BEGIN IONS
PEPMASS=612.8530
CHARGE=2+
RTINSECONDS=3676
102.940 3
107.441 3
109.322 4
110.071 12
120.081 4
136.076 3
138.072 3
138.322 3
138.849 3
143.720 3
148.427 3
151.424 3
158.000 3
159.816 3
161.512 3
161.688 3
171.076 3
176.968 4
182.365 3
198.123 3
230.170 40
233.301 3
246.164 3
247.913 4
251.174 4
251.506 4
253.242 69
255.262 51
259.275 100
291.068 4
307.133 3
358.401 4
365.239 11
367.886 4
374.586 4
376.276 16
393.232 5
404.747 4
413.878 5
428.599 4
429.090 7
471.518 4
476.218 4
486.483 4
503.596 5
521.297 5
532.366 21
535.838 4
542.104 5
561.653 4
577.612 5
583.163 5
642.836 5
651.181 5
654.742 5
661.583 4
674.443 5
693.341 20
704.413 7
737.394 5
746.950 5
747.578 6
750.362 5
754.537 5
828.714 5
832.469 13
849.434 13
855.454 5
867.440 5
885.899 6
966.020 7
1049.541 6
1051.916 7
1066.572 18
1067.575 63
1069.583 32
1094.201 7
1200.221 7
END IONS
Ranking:
1) [TMT6plex]-YQGDGVK[TMT6plex] (prob. 0.95)
Calculated monoisotopic mass: 1223.6916 Da; Backbone bonds with an ion: 5 of 6; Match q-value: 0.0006; Observed mass: 1223.691 Da
Fragment assignments: tag ion = 230.17, y3 = 532.37, b4 = 693.34, y1 = 376.28, y6 = 832.47, b6 = 849.43, a1 = 365.24, y5 = 704.41, b1 = 393.23, b2 = 521.30, b5 = 750.36, Y immonium = 136.08

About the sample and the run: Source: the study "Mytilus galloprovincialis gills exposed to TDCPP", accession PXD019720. This one is from Mytilus galloprovincialis. Sample details: run type: fraction series; material: gills; mixed conditions: control, solvent control (acetone) and TDCPP 10 µg/L at 7 and 28 days; extract: high pH reversed-phase peptide fraction; fraction: fraction 7. Cleaved with trypsin. Instrument | LTQ Orbitrap Elite.